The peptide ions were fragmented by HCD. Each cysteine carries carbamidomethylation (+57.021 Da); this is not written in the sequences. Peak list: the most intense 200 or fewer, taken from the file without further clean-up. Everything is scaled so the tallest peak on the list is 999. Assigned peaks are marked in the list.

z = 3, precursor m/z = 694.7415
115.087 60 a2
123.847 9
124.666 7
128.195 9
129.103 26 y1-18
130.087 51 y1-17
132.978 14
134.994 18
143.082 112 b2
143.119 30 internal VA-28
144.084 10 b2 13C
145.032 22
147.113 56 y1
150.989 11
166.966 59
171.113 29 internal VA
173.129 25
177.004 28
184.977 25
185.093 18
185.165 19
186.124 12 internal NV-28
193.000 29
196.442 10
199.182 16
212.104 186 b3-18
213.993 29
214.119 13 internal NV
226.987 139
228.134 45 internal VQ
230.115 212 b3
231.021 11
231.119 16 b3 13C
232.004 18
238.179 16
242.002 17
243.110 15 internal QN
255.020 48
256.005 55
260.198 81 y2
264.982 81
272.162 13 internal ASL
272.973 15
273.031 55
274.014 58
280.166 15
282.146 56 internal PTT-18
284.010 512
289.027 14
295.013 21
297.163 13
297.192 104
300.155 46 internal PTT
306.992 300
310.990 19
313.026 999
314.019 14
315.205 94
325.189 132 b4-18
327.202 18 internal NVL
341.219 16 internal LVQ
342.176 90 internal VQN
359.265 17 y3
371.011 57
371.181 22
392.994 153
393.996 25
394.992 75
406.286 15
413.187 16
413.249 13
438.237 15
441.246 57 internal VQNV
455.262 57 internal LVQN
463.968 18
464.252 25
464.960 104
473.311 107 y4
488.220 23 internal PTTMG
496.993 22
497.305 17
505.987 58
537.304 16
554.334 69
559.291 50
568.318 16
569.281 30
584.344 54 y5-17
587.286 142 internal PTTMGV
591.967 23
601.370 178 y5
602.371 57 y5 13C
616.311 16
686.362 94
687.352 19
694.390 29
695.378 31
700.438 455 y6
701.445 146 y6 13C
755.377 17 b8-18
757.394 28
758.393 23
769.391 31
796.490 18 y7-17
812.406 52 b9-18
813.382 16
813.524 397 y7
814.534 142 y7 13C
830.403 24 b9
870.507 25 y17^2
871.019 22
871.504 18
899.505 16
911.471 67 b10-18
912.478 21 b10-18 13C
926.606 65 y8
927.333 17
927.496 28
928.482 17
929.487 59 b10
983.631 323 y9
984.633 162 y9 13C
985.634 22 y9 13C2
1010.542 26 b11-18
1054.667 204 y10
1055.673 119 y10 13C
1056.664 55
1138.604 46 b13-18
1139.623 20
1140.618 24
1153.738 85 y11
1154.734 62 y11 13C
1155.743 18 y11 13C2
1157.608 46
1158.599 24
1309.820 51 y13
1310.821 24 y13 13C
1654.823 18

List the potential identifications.
AASLPTTMGVVAGILVQNVLK (high, 99%)

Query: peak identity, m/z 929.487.
It is b10 at m/z 929.487: the first 10 residues (AASLPTTMGV), charge 1+.